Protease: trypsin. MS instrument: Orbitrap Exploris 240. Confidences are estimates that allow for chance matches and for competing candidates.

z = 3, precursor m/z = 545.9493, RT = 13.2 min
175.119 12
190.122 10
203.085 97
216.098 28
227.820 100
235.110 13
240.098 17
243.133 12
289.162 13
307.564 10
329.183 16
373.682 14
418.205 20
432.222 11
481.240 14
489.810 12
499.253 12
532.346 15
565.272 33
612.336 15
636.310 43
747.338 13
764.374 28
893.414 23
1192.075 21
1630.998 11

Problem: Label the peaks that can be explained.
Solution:
- y1 +R, 175.12
- y2 +N, 289.16
- y3 +E, 418.21
- y4 +F, 565.27
- y5 +A, 636.31
- y6 +Q, 764.37
- y7 +E, 893.41
- b2 +SQ, 216.10
- b3 +L, 329.18
- y6-17, 747.34
- y6-18(2+), 373.68
- b5-18, 499.25
- b6-18, 612.34
- IE internal, 243.13

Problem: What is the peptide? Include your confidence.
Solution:
  SQLSTIIEQAFENR 0.99

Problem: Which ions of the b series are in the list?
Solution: b2 and b3.

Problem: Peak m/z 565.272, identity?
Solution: It is y4 at m/z 565.272: the last 4 residues (FENR), charge 1+.